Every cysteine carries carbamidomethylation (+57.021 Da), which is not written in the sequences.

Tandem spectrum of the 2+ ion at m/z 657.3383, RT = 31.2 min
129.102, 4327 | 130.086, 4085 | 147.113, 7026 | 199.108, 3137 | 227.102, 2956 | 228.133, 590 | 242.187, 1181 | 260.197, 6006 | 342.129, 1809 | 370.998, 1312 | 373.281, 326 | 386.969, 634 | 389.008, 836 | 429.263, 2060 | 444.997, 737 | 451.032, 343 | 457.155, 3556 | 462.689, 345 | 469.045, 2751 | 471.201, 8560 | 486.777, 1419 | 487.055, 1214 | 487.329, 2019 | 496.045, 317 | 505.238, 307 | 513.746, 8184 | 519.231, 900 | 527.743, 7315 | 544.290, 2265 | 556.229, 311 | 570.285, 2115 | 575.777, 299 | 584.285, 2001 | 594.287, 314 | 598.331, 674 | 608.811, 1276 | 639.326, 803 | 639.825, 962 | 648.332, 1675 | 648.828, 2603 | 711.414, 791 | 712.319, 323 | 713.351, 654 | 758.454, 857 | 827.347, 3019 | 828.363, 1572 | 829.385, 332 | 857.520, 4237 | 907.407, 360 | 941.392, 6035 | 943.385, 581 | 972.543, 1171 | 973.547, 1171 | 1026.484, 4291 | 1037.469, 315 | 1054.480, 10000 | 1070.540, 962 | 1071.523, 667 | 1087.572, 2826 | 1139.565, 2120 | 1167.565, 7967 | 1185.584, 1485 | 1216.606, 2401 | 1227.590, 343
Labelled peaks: 129.102 (y1-H2O), 130.086 (y1-NH3), 147.113 (y1), 199.108 (a2), 227.102 (b2), 228.133 (internal NI), 242.187 (y2-H2O), 260.197 (y2), 342.129 (b3), 373.281 (y3), 429.263 (y7 2+), 457.155 (b4), 462.689 (b8-NH3 2+), 471.201 (b8 2+), 486.777 (y8 2+), 487.329 (y4), 519.231 (b9-NH3 2+), 527.743 (b9 2+), 544.290 (y9 2+), 556.229 (b5), 575.777 (b10-NH3 2+), 584.285 (b10 2+), 608.811 (y10 2+), 648.332 (parent-H2O 2+), 648.828 (parent-NH3 2+), 712.319 (b6), 758.454 (y6), 827.347 (b7), 857.520 (y7), 941.392 (b8), 972.543 (y8), 973.547 (y8 iso1), 1026.484 (a9), 1054.480 (b9), 1070.540 (y9-NH3), 1087.572 (y9), 1139.565 (a10), 1167.565 (b10), 1216.606 (y10)
Matches:
1. PEDDVRDNILK, 99%
PTMs: none; Formula: C55H92N16O21; Calculated mass: 1312.6623 Da; Matched intensity: 80%; Bonds covered: 10 of 10; Precursor neutral mass: 1312.662 Da; Residues the ladder does not order: none

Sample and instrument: Organism(s): Homo sapiens. MS/MS fragmentation: HCD.